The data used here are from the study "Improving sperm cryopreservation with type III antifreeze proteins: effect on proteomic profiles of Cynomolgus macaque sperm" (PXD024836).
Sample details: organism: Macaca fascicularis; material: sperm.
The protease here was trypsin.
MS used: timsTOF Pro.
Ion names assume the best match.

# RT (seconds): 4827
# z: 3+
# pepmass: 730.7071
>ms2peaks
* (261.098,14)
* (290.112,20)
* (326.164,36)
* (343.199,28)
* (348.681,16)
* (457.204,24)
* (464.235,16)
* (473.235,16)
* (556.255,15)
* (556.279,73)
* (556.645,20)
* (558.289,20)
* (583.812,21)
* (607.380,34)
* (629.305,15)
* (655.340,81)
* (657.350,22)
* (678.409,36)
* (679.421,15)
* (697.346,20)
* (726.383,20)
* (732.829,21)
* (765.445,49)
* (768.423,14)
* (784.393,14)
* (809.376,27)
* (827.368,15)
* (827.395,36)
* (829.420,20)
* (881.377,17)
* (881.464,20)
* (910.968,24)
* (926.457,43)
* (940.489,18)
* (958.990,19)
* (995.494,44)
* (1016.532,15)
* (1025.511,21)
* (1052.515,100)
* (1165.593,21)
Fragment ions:
607.380 → y5
678.409 → y6 +A
765.445 → y7 +S
995.494 → y9 +DD
1052.515 → y10 +G
1165.593 → y11 +I
827.395 → b8
926.457 → b9 +V
1025.511 → b10 +V
809.376 → b8-H2O
457.204 → int PVEM
556.279 → int PVEMV
655.340 → int PVEMVV
Proposed sequence: AEGIPVEMVVIGDDSAFTVLK
Conf.: probable
Elemental formula: C98H160N22O32S | Theoretical neutral mass: 2189.1290 Da | Matched intensity: 53% | Cleavages seen: 8 of 20 | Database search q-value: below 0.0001 | Residues the ladder does not order: A1-M8, F17-K21